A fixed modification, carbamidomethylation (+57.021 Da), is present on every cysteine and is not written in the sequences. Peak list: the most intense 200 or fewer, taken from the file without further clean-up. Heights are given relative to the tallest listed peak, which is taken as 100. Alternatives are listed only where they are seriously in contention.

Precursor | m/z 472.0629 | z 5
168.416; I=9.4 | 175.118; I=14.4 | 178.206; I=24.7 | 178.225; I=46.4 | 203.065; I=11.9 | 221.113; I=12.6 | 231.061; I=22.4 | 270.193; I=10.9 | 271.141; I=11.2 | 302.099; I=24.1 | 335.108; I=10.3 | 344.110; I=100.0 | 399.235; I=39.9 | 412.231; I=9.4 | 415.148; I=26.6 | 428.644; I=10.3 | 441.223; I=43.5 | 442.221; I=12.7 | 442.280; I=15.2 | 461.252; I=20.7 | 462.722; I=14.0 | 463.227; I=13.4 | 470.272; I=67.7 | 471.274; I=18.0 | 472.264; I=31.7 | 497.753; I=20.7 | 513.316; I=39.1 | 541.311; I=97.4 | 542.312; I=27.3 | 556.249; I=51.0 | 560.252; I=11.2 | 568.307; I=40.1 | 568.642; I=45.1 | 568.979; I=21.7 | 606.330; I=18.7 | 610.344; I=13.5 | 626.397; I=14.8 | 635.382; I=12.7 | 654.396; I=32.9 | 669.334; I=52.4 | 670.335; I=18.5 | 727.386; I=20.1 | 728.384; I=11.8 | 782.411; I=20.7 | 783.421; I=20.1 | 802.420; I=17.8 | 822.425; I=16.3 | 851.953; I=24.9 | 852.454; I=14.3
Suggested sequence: RLEAALVK(gg)RPNPDILDHER
Assignment confidence: near certain
Precursor mass error: +0.4 ppm
Explained intensity: 62%
Bonds covered: 12 of 18
From protein: Serine/arginine repetitive matrix protein 2 (SRRM2, Q9UQ35)
Protein's organism: Homo sapiens
Measured neutral mass: 2355.278 Da
Order not fixed by the main ion series: R1-L2, K8-N11, P12-D13, H17-E18
What each peak is: y1 (175.12), y3^2 (221.11), b2 (270.19), b3 (399.24), y3 (441.22), a4 (442.28), b4 (470.27), b4+i (471.27), y8^2 (497.75), a5 (513.32), b5 (541.31), b5+i (542.31), y4 (556.25), y13^3 (568.31), y13^3+i (568.64), y13^3+2i (568.98), K(gg)RPN internal (610.34), a6 (626.40), b6 (654.40), y5 (669.33), y5+i (670.34), y6 (782.41), y6+i (783.42), y12^2 (802.42), y13^2 (851.95), y13^2+i (852.45)

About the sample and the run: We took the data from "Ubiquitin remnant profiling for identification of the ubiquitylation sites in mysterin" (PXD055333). The sample derives from Homo sapiens. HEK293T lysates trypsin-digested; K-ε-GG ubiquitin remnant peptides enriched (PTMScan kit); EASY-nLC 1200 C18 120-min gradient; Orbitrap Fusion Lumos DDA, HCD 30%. Recorded for this sample: strain: HEK293T; material: cells; genotype: mysterin RING finger and ATPase mutant (H4014N/K2426A/K2775A) overexpression; extract: K-ε-GG ubiquitin remnant peptide enrichment. Proteins were digested with trypsin. The instrument in this experiment was Orbitrap Fusion Lumos; ions were fragmented by HCD.